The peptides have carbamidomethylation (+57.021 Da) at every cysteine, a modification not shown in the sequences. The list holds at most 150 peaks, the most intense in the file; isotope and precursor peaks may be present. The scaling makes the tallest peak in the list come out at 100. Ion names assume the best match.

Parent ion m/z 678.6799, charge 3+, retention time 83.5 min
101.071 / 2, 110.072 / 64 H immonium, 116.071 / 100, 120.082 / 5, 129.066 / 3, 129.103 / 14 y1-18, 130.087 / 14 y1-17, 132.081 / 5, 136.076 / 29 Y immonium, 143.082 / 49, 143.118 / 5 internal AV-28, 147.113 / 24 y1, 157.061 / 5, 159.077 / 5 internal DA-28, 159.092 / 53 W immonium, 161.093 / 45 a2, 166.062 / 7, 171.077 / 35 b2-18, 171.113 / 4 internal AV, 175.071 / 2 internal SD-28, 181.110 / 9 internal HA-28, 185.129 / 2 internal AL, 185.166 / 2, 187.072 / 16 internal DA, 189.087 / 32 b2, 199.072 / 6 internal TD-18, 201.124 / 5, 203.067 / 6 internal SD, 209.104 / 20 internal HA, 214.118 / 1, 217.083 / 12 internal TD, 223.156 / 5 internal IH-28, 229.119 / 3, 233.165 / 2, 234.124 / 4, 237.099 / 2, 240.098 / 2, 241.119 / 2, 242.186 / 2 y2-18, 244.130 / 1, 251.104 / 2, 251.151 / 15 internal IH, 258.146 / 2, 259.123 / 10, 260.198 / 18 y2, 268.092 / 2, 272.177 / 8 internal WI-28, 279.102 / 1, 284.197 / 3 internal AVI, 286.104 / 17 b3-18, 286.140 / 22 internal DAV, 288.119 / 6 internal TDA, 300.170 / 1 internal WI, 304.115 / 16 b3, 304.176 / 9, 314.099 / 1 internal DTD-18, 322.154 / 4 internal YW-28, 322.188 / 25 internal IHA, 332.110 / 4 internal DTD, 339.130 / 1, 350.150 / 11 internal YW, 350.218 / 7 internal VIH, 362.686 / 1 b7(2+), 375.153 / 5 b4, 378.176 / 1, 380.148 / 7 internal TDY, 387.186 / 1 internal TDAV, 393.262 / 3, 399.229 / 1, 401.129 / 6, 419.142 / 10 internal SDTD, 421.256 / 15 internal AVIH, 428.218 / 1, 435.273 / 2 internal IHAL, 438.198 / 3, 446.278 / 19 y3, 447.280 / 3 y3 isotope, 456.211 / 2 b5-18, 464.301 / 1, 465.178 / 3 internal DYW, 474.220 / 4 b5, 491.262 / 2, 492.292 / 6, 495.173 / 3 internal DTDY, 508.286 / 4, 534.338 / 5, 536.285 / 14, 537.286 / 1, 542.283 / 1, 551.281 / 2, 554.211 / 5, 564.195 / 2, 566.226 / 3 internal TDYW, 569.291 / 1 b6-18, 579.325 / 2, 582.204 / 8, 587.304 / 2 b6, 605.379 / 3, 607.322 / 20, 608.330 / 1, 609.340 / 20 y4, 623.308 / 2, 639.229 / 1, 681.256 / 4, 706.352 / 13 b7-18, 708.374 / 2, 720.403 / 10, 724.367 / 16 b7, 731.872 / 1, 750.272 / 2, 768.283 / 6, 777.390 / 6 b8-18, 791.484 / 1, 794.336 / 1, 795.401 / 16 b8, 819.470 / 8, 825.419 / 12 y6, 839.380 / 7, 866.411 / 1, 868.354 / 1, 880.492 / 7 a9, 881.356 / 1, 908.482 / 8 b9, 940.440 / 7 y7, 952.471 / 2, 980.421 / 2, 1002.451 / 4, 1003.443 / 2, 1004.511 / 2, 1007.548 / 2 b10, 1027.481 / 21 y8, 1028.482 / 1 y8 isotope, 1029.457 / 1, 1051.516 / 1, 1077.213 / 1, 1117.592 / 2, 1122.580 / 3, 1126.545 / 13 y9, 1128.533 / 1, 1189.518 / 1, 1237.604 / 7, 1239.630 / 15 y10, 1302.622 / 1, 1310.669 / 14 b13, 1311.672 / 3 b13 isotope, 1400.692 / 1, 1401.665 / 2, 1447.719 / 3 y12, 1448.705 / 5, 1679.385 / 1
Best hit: STDAVIHALVSDTDYWIK
Match confidence: 99%
Other possibilities: none close
Precursor mass error: +3.6 ppm; Intensity explained: 67%; Bonds covered: 16 of 17

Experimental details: The digesting enzyme was trypsin. Instrument = Q Exactive.